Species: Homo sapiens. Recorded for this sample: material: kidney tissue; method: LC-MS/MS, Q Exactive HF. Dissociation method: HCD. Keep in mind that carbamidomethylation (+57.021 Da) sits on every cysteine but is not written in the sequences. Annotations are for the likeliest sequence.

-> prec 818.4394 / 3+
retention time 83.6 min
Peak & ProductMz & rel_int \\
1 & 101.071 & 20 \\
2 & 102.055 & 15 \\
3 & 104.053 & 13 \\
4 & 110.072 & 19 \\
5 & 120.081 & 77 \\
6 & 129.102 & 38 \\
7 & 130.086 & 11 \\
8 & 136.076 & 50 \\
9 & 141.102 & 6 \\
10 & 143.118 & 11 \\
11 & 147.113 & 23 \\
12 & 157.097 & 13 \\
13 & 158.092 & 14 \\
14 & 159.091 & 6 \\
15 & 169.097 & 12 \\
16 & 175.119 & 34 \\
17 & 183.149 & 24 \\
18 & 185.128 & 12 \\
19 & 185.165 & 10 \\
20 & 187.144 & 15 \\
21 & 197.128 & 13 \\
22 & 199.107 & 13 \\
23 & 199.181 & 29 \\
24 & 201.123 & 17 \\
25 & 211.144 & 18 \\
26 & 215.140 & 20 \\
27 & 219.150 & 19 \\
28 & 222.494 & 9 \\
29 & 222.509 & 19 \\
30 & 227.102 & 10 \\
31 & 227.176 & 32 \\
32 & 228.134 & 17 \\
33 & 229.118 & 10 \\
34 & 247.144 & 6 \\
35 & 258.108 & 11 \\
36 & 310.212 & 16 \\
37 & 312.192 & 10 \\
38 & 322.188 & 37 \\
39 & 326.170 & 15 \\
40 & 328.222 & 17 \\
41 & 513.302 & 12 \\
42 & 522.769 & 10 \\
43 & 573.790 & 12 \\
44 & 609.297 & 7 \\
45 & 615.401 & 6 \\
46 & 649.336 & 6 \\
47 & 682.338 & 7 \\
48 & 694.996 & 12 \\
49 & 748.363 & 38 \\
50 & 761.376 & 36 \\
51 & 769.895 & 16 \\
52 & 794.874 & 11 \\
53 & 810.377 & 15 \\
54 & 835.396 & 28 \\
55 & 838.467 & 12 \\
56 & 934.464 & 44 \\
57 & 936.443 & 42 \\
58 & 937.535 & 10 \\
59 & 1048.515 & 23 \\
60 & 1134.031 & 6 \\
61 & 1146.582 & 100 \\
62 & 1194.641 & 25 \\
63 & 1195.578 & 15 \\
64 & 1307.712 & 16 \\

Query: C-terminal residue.
The residue is arginine (R).

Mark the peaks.
175.12  y1 +R
322.19  y2 +F
748.36  y6
835.40  y7 +S
936.44  y8 +T
1146.58  y10 +PL
573.79  y10²⁺
513.30  b5
838.47  b8 +PEV
937.54  b9 +V
1194.64  b11 +QE
1307.71  b12 +L
158.09  y1-NH3
199.11  b2-NH3
312.19  int PLT
326.17  int VPE
682.34  int PEVVQE
101.07  imm. Q
102.06  imm. E
120.08  imm. F

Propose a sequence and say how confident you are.
KSTPVPEVVQELPLTSPVDDFR 99%

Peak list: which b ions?
b5, b8, b9, b11 and b12.

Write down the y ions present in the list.
y1, y2, y6, y7, y8 and y10.

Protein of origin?
Occludin (OCLN, Q16625), residues 343 to 364.